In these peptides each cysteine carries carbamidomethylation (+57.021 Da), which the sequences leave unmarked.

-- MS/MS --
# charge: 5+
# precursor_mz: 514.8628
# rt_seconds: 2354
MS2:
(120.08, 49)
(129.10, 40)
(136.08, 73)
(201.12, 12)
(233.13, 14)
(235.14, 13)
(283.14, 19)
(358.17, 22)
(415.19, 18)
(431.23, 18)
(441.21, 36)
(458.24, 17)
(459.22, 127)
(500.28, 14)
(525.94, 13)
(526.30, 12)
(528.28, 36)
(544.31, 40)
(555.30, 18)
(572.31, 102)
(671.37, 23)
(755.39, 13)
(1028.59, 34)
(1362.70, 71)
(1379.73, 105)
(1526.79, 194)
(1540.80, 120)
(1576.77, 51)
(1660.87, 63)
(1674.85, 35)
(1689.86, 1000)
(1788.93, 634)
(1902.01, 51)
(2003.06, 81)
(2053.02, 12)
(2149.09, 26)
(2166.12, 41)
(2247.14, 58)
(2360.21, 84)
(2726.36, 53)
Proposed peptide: LLSHRNCLLPEDQLTICCKVT (confidence 60%); alternatively none of these (confidence 40%)
Measured neutral mass: 2569.278 Da
Peak annotations:
y2-H2O+ 201.12
y7++ 441.21
b13+ 1576.77
b14+ 1689.86

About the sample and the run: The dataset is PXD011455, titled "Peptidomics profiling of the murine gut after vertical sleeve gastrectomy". The material is from Mus musculus. The study asks whether raised plasma GLP-1 and PYY after bariatric surgery come from changes in gut hormone production. Peptides were profiled in stomach, intestinal regions and pancreas of mice after vertical sleeve gastrectomy or sham surgery. Sample details: extract: 80% acetonitrile supernatant, HLB solid phase extraction, reduced and alkylated peptides. These peptides were analyzed without prior protease digestion. MS used: Q Exactive.